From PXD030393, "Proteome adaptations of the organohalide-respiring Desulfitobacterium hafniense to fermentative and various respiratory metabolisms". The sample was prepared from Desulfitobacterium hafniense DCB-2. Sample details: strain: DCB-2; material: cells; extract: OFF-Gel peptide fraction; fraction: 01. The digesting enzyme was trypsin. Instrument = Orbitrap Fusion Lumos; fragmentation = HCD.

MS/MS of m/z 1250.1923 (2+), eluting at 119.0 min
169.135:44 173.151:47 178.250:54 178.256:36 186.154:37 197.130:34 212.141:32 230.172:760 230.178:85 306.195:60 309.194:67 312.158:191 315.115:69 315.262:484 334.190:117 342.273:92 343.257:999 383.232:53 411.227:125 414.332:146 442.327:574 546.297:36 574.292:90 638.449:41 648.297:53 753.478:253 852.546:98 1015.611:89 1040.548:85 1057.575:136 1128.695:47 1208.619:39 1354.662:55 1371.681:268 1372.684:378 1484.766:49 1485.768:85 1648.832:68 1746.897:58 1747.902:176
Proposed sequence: (tmt)-IVPVDVYIPGC(cam)PPRPESLVY (0.90)
Mods: a TMT 6/10/11-plex tag on the N-terminus and carbamidomethylation on C11
Formula: C114[13C]4H184N25[15N]O31S
Intensity explained: 83%
Cleavages seen: 8 of 19
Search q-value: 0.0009
Organism: Desulfitobacterium hafniense
Termini: one end was not made by the enzyme
Explained peaks: 169.135 = int(VP-28); 197.130 = int(VP); 230.172 = tag ion; 312.158 = int(PVD); 315.115 = int(PGC(cam)); 315.262 = a1; 343.257 = b1; 411.227 = int(VPVD); 414.332 = a2; 442.327 = b2; 574.292 = int(PVDVY); 638.449 = b4; 753.478 = b5; 852.546 = b6; 1015.611 = b7; 1040.548 = y9-17; 1057.575 = y9; 1128.695 = b8; 1354.662 = y12-17; 1371.681 = y12; 1372.684 = y12 isotope; 1484.766 = y13; 1485.768 = y13 isotope; 1746.897 = y15